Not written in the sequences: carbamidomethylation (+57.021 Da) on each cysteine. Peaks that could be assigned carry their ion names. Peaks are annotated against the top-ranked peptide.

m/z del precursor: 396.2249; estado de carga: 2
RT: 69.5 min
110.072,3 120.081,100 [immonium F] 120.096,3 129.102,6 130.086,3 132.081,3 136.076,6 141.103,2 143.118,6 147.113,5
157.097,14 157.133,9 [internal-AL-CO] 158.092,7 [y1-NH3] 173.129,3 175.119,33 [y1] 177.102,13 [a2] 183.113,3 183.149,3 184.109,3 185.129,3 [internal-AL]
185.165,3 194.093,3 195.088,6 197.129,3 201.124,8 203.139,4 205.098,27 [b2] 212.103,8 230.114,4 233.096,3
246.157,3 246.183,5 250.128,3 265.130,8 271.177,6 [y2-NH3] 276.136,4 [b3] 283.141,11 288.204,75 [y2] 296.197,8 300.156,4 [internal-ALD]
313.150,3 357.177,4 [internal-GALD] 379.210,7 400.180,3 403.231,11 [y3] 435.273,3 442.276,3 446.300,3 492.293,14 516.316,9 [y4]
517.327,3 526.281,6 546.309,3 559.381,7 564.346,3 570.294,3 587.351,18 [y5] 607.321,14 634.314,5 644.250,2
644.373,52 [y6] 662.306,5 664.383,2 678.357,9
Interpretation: FGALDLR
ID confidence: very strong, 99%
Modifications: none; Theoretical neutral mass: 790.4337 Da; Intensity explained: 61%; Bonds covered: 6 of 6; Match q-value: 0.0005; Protein match: Histidinol-phosphatase (hisN, P95189); Position in protein: 24-30; Taxon: Mycobacterium tuberculosis; Neutral mass: 790.435 Da; Residues whose order the peaks leave open: none

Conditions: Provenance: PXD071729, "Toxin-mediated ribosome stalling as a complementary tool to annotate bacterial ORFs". Sampled organism(s): Mycobacterium tuberculosis H37Rv. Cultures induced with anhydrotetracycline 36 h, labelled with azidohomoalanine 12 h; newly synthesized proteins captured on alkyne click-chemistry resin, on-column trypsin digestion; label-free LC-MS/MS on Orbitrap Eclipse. The proteins had been digested by trypsin. Instrument for these spectra: Orbitrap Eclipse.